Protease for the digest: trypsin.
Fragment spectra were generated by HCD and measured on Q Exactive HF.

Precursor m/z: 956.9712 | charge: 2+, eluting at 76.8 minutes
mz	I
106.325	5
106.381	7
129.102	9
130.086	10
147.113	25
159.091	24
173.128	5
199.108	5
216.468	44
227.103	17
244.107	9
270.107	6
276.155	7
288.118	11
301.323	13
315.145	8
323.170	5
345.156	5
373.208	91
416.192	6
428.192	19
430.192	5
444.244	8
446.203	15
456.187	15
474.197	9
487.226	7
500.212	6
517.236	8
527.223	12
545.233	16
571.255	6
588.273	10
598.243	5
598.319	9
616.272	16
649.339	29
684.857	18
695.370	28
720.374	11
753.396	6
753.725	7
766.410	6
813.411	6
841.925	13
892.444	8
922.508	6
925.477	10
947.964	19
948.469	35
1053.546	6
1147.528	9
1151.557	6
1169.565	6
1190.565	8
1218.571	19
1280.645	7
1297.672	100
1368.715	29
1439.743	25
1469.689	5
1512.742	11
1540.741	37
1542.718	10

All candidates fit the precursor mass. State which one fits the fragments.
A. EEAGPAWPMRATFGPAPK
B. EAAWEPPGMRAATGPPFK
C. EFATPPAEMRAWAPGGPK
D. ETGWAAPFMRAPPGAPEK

Candidate D. Matches among the b and y ions: 2 for A, 2 for B, 2 for C and 26 for D.

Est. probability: 0.99
Interpreted peaks:
1297.67 y12
373.21 y3
1540.74 b15
948.47 prec-H2O++ 13C
1368.72 y13
649.34 y12++
695.37 y7
1439.74 y14
147.11 y1
159.09 immonium W
947.96 prec-H2O++
1218.57 b11
684.86 y13++
227.10 internal PE
616.27 b6
545.23 b5
446.20 a4
456.19 b4-H2O
841.93 y16++
527.22 b5-H2O
1512.74 a15
288.12 b3
720.37 y14++
588.27 a6
130.09 y1-NH3
474.20 b4
1147.53 b10
129.10 y1-H2O
598.32 y6
244.11 internal GW
444.24 y4
315.15 internal GWA
892.44 y17++
517.24 a5
276.16 y2
1280.65 y12-NH3
270.11 b3-H2O
416.19 internal TGWA
1053.55 y10
766.41 y8
813.41 y15++
922.51 y9
1469.69 b14
345.16 internal TGW
199.11 internal PE-CO
323.17 internal APPG